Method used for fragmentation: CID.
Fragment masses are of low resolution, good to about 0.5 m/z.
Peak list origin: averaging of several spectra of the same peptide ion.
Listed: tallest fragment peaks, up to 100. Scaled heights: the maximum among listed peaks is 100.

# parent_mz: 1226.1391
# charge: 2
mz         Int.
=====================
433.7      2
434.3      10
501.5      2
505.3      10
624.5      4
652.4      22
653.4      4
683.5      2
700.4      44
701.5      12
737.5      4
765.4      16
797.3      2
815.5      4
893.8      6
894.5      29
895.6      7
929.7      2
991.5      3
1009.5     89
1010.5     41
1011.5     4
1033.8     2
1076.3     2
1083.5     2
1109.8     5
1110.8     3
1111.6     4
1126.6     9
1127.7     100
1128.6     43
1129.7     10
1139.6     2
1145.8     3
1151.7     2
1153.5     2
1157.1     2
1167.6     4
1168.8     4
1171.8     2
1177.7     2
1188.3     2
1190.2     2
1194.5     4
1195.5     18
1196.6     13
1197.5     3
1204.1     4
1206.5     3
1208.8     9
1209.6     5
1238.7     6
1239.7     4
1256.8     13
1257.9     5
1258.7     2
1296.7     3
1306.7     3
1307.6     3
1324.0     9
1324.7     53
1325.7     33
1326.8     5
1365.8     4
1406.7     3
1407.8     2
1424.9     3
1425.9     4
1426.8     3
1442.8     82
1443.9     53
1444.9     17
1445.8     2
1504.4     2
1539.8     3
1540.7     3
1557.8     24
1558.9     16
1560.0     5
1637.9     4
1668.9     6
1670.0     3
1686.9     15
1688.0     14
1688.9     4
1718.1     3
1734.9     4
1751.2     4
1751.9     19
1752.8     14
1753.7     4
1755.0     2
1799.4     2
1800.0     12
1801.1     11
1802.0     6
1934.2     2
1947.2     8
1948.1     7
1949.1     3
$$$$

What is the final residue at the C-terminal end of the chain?
The residue is arginine (R).

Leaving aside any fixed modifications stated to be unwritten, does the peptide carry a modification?
Yes. What should be reported: an iTRAQ 8-plex tag on the N-terminus.

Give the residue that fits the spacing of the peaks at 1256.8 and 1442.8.
The observed gap, 186.0, agrees with the residue mass of tryptophan (W), 186.1.

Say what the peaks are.
y10 = 1127.7, b6 = 1009.5, y12 = 1442.8, y12 isotope = 1443.9, b8 = 1324.7, y6 = 700.4, y10 isotope = 1128.6, b6 isotope = 1010.5, b8 isotope = 1325.7, b5 = 894.5, y13 = 1557.8, b3 = 652.4, b12 = 1751.9, b7 = 1195.5, b4 = 765.4, y13 isotope = 1558.9, y14 = 1686.9, y14 isotope = 1688.0, b12 isotope = 1752.8, b7 isotope = 1196.6, y11 = 1256.8, y15 = 1800.0, y6 isotope = 701.5, y15 isotope = 1801.1, b2 = 505.3, b1 = 434.3, b5 isotope = 895.6, y14-18 = 1668.9, y11-18 = 1238.7, y11 isotope = 1257.9, b3 isotope = 653.4, a3 = 624.5, b12-17 = 1734.9, a4 = 737.5, a7 = 1167.6, y7 = 815.5, y13-17 = 1540.7, y13-18 = 1539.8, b6-18 = 991.5, b8-18 = 1306.7, y12-18 = 1424.9, a8 = 1296.7, b7-18 = 1177.7, y8 = 929.7, y6-17 = 683.5

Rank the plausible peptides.
(+304.21)-EAFLEDWEPTNDSLLVIR
Confidence in the match: high, 99%
Other possibilities: n/a

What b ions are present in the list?
b1, b2, b3, b4, b5, b6, b7, b8 and b12.

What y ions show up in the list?
y6, y7, y8, y10, y11, y12, y13, y14 and y15.

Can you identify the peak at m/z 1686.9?
Ion y14 is the peak at m/z 1686.9: the last 14 residues (EDWEPTNDSLLVIR), charge 1+.